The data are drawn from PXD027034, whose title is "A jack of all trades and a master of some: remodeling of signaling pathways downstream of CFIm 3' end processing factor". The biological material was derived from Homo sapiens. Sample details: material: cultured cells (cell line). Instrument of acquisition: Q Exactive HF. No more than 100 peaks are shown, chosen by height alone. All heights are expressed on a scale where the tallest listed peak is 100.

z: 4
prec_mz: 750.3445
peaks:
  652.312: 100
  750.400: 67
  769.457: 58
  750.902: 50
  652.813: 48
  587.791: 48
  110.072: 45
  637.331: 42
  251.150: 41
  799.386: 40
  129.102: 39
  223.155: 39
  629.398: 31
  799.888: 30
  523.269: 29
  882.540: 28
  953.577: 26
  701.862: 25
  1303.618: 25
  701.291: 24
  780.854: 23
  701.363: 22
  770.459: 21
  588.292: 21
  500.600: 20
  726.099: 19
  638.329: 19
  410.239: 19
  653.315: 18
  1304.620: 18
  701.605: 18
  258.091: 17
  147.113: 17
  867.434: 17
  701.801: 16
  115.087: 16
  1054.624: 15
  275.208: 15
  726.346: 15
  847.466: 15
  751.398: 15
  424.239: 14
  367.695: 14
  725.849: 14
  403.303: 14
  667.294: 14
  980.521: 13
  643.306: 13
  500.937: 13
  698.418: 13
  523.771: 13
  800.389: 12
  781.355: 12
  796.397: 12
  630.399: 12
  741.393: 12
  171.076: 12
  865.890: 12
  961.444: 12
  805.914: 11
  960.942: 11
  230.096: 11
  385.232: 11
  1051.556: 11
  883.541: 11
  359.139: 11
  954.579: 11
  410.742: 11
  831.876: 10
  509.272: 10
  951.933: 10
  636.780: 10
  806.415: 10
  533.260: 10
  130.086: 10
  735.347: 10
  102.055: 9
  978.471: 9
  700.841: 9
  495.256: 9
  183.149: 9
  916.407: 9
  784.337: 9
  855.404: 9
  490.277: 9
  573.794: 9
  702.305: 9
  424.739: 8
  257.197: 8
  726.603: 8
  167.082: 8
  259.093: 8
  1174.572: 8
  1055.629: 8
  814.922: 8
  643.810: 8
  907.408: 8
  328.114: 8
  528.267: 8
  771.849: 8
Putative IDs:
1. HIKEEPLS(ph)EEEPC(cam)TSTAIAS(ph)PEKKK (confidence 0.99)
Modified residues: phosphorylation on S8, carbamidomethylation on C13 and phosphorylation on S20 | Chemical formula: C121H202N32O50P2S | Monoisotopic mass: 2997.3444 Da | Bond coverage: 14 of 24 | From protein: Nucleolar protein 58 (NOP58, Q9Y2X3) | Position in protein: 495-519 | Taxon: Homo sapiens
Peak labels:
102.055  imm. E
110.072  imm. H
129.102  y1-H2O
130.086  y1-NH3
147.113  y1
223.155  a2
230.096  PC(cam)-CO internal
251.150  b2
257.197  y2-H2O
258.091  PC(cam) internal
259.093  EE internal
275.208  y2
359.139  PC(cam)T internal
367.695  b6 2+
385.232  y7-H3PO4 2+
403.303  y3
424.239  b7 2+
424.739  b7 2+ isotope
490.277  b4-H2O
523.269  b9-H3PO4 2+
523.771  b9-H3PO4 2+ isotope
533.260  y14 3+
587.791  b10-H3PO4 2+
588.292  b10-H3PO4 2+ isotope
629.398  y5
630.399  y5 isotope
636.780  b10 2+
637.331  b5
638.329  b5 isotope
652.312  b11-H3PO4 2+
652.813  b11-H3PO4 2+ isotope
653.315  b11-H3PO4 2+ 2nd isotope
698.418  y6-H3PO4
700.841  b12-H3PO4 2+
725.849  parent-H3PO4 4+
726.099  parent-H3PO4 4+ isotope
726.346  parent-H3PO4 4+ 2nd isotope
726.603  parent-H3PO4 4+ 3rd isotope
769.457  y7-H3PO4
770.459  y7-H3PO4 isotope
780.854  b13-H3PO4 2+
781.355  b13-H3PO4 2+ isotope
796.397  y6
799.386  y14 2+
799.888  y14 2+ isotope
800.389  y14 2+ 2nd isotope
814.922  y15-H3PO4 2+
847.466  b7
867.434  y7
882.540  y8-H3PO4
883.541  y8-H3PO4 isotope
953.577  y9-H3PO4
954.579  y9-H3PO4 isotope
960.942  b17-H3PO4 2+
961.444  b17-H3PO4 2+ isotope
980.521  y8
1051.556  y9
1054.624  y10-H3PO4
1055.629  y10-H3PO4 isotope
1174.572  b10-H3PO4
1303.618  b11-H3PO4
1304.620  b11-H3PO4 isotope